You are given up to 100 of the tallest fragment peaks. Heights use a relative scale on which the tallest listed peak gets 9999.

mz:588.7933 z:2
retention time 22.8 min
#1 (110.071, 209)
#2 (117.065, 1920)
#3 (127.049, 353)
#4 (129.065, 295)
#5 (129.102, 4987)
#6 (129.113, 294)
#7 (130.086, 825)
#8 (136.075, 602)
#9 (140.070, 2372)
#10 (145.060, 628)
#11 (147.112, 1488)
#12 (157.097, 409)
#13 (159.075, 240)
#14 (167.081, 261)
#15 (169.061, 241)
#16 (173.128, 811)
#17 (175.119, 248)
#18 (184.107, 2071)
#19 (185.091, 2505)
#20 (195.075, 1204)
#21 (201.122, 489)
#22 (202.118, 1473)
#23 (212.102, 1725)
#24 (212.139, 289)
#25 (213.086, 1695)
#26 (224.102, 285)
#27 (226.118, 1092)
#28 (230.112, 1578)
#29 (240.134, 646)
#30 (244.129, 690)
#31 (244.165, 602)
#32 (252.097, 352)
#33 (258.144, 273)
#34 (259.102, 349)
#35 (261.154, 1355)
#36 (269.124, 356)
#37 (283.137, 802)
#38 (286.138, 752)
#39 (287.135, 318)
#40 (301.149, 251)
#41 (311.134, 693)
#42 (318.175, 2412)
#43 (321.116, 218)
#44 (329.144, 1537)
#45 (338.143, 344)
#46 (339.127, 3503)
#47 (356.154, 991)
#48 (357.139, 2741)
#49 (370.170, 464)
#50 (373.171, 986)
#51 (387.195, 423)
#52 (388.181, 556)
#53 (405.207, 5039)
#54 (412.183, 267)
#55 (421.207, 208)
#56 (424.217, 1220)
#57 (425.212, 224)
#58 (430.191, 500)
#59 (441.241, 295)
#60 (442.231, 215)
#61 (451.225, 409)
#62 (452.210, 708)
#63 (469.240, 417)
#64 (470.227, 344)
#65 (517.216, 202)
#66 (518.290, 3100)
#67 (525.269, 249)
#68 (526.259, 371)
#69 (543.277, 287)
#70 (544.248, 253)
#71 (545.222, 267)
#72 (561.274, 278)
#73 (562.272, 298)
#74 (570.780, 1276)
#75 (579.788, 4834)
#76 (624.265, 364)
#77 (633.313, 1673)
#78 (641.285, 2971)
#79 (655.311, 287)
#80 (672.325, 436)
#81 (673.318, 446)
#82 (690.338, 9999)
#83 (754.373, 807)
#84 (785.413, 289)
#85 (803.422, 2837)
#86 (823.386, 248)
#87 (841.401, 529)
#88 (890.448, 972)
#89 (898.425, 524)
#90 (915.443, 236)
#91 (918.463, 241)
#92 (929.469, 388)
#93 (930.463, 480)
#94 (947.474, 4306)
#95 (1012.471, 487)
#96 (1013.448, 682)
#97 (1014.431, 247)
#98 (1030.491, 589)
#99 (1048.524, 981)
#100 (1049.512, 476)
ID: QTGSLGDISGNK (confidence 99%)
PTMs: none; Elemental formula: C47H81N15O20; Matched intensity: 70%; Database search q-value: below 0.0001; Precursor neutral mass: 1175.572 Da; Order not shown by the fragments: none
Marked peaks: {"y7": 690.338, "y4": 405.207, "y1-H2O": 129.102, "precursor-H2O²⁺": 579.788, "y10": 947.474, "y5": 518.290, "b7-H2O": 641.285, "y8": 803.422, "b4-NH3": 357.139, "y3": 318.175, "internal GS-CO": 117.065, "b2-H2O": 212.102, "b2-NH3": 213.086, "y6": 633.313, "b2": 230.112, "y1": 147.112, "a2": 202.118, "y2": 261.154, "b4-H2O": 356.154, "internal SLGD": 373.171, "y11": 1048.524, "y9": 890.448, "y1-NH3": 130.086, "internal SL-CO": 173.128, "b8-H2O": 754.373, "internal LGD": 286.138, "y2-NH3": 244.129, "b11-NH3": 1013.448, "internal GSL-H2O": 240.134, "internal GS": 145.060, "y4-NH3": 388.181, "b9-H2O": 841.401, "b10-H2O": 898.425, "internal SL": 201.122, "b11-H2O": 1012.471, "y7-H2O": 672.325, "y4-H2O": 387.195, "b5-H2O": 469.240, "y10-H2O": 929.469, "b6-H2O": 526.259, "b3-H2O": 269.124, "internal GS-H2O": 127.049, "internal SGN": 259.102, "b3": 287.135, "y8-H2O": 785.413, "internal GSL": 258.144, "y3-NH3": 301.149, "internal TG": 159.075}

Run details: The protease here was trypsin. For these measurements the instrument was Orbitrap Exploris 480 and fragmentation was done by HCD.